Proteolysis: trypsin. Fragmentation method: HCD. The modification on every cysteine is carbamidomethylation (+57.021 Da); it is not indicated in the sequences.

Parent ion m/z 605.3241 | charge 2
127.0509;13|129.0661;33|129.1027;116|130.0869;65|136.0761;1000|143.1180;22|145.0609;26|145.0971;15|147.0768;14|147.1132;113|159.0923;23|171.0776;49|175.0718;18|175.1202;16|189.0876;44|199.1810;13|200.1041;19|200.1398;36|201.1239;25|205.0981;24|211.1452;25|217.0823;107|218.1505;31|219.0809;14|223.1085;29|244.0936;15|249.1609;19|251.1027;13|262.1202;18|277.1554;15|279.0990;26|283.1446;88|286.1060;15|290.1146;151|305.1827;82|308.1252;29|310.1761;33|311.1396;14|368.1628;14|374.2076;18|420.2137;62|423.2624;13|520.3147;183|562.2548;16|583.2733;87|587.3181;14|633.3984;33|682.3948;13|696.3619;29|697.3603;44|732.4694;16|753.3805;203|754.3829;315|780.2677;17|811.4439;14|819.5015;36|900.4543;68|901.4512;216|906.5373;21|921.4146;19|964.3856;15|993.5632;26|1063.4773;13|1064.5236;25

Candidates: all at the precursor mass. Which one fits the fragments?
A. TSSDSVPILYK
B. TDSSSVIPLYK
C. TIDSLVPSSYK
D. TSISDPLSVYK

Candidate B, TDSSSVIPLYK.

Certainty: 0.99
Interpreted peaks:
129.1027: y1-H2O
130.0869: y1-NH3
136.0761: Imm-Y
147.0768: internal-SS-CO
147.1132: y1
175.0718: internal-SS
189.0876: a2
211.1452: internal-IP
217.0823: b2
249.1609: internal-LY-CO
277.1554: internal-LY
286.1060: b3-H2O
310.1761: y2
374.2076: internal-PLY
423.2624: y3
520.3147: y4
633.3984: y5
732.4694: y6
819.5015: y7
906.5373: y8
993.5632: y9